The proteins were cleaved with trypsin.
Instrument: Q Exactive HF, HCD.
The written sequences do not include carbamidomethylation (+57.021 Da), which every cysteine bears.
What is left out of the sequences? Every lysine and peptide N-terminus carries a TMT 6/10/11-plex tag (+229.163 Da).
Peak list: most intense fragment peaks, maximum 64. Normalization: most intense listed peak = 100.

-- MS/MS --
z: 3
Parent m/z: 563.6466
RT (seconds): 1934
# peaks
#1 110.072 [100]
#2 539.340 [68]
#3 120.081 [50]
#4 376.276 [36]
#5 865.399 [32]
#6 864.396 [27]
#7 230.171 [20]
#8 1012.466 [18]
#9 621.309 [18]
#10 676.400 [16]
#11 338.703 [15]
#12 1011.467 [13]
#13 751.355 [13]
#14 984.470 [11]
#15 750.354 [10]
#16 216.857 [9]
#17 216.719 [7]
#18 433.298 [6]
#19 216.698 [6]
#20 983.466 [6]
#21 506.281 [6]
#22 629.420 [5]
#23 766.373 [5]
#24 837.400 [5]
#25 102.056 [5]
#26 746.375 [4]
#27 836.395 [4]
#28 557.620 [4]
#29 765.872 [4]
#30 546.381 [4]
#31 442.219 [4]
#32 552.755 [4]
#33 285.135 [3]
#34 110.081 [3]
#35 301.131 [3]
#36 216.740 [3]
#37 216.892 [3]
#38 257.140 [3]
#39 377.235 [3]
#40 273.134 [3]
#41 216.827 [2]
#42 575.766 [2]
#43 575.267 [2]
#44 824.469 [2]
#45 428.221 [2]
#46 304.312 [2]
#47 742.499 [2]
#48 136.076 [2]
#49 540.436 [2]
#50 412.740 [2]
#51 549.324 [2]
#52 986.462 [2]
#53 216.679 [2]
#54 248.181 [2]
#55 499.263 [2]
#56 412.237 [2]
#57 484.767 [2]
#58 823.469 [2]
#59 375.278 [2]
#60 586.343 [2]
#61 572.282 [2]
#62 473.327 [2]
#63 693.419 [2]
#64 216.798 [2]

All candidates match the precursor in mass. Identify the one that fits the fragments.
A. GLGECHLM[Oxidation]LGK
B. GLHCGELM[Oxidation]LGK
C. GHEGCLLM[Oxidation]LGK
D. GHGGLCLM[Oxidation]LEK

Choice A, GLGECHLM[Oxidation]LGK. The b and y ions that match come to 8 for A, 6 for B, 6 for C and 1 for D.

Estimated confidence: 0.99
Fragment ions:
376.28,y1 +K
433.30,y2 +G
546.38,y3 +L
693.42,y4 +M[Oxidation]
586.34,b4
746.38,b5 +C
442.22,b6++ +H
572.28,b8++ +LM[Oxidation]
629.42,y4-CH4SO
676.40,y4-NH3
338.70,y4-NH3++
102.06,imm. E
110.07,imm. H
230.17,intact tag
Another precursor seems to contribute: FEDENFHYK [z=3] - b2 506.28, y2 539.34, b3 621.31, b4 750.35, y4 823.47, b5 864.40, b6 1011.47